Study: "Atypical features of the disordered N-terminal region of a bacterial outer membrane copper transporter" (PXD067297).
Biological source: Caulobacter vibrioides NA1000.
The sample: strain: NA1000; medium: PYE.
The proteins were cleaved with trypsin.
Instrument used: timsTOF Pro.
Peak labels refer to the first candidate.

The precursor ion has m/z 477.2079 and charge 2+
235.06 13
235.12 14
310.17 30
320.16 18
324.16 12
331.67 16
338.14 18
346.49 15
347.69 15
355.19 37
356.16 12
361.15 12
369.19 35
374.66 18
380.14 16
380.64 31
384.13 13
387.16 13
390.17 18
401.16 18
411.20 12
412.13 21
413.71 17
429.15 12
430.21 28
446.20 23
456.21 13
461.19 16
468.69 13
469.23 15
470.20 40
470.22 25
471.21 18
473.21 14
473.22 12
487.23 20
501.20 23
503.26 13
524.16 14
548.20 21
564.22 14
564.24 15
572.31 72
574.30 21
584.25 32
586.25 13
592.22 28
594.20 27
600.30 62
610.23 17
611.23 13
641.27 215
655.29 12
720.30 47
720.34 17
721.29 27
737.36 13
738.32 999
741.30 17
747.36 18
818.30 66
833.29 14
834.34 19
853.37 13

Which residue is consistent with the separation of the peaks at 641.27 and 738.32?
They sit 97.05 apart, and that matches proline (P) (residue mass 97.05).

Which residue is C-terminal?
That is lysine (K).

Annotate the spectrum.
310.17 -> y2 +YK; 470.20 -> y3 +C[+57.0215]; 584.25 -> y4 +N; 641.27 -> y5 +G; 738.32 -> y6 +P; 721.29 -> y6-NH3; 361.15 -> y6-NH3²⁺; 468.69 -> prec-NH3²⁺; 429.15 -> internal PGNC[+57.0215]; 592.22 -> internal PGNC[+57.0215]Y

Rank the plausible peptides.
TNPGNC[+57.0215]YK [confident, 99%]

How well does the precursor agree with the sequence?
By calculation the m/z is 477.2109, which means an error of -6.3 ppm.

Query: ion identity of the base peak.
mz=738.32; ion=y6; description=the last 6 residues (PGNCYK), charge 1+

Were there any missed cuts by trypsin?
None.